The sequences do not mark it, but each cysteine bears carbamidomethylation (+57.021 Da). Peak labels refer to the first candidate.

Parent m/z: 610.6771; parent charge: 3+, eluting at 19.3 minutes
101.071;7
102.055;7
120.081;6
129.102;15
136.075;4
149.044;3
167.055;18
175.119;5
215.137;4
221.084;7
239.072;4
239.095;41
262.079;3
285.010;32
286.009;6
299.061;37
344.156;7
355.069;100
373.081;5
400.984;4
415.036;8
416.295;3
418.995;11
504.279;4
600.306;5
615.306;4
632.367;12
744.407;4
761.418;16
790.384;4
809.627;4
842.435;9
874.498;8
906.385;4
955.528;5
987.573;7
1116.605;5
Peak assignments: {"101.07": "Q immonium", "102.06": "E immonium", "120.08": "b2-H2O++", "129.10": "y1-H2O", "416.30": "y3", "600.31": "b5", "632.37": "y5", "761.42": "y6", "842.44": "b7", "874.50": "y7", "955.53": "b8", "987.57": "y8", "1116.61": "y9"}
Assignment: KQSQQLELLESELRK as its M+1 isotope
Conf.: 0.99
Close rivals: nothing close
Elemental formula: C78H137N23O27; Monoisotopic mass: 1828.0054 Da; Intensity explained: 25%; Bond coverage: 7 of 14; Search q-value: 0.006; Source protein: Plexin-C1 (PLXNC1, O60486); Stretches of unproven order: K1-Q5, S11-E12, L13-K15

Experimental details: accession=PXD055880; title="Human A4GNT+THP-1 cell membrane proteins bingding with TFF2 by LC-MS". Taxon: Homo sapiens. Proteolytic enzyme: trypsin. Setup: Q Exactive HF, HCD.